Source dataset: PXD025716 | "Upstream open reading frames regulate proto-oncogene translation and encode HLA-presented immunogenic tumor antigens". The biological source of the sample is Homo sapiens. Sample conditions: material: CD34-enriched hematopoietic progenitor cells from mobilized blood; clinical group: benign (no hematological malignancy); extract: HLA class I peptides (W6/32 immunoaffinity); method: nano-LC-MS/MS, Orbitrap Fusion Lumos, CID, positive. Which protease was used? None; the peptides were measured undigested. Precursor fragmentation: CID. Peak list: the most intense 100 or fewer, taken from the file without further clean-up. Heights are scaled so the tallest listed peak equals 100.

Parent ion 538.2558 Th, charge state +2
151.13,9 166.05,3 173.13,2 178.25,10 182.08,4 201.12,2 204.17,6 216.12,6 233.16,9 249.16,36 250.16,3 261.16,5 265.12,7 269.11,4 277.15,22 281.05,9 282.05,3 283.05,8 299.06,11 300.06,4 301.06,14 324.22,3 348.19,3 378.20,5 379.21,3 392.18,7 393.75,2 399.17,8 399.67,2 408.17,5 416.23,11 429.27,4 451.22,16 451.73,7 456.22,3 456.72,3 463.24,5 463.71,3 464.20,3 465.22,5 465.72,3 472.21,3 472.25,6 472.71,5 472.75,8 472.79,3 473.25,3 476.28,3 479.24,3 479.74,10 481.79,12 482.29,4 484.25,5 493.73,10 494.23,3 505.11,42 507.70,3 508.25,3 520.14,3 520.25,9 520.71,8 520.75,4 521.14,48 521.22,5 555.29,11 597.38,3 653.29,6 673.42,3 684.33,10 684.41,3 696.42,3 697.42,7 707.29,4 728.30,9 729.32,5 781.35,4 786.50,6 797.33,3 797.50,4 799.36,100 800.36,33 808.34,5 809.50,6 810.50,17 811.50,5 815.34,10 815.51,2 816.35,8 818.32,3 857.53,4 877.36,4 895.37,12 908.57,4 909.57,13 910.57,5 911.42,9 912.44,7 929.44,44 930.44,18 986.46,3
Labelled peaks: 484.25 is y5; 555.29 is y6 +A; 684.33 is y7 +E; 799.36 is y8 +D; 277.15 is b2 +YL; 392.18 is b3 +D; 729.32 is b6 +EAH; 929.44 is b8 +SI; 465.22 is b8²⁺; 986.46 is b9 +G; 493.73 is b9²⁺; 781.35 is y8-H2O; 911.42 is b8-H2O; 456.22 is b8-H2O²⁺; 249.16 is a2; 250.16 is a2 isotope; 456.72 is b8-H2O²⁺ isotope; 465.72 is b8²⁺ isotope; 494.23 is b9²⁺ isotope; 800.36 is y8 isotope; 930.44 is b8 isotope
Leading candidate: YLDEAHSIGA
Est. probability: 0.70
Next best: YIDEAHSIGA, probability 0.30
The I/L forms fit the peaks equally well.
Another precursor seems to contribute: FLQRKLASL [z=2] - 261.16 is b2; 673.42 is b5; 786.50 is b6; 815.51 is y7; 857.53 is b7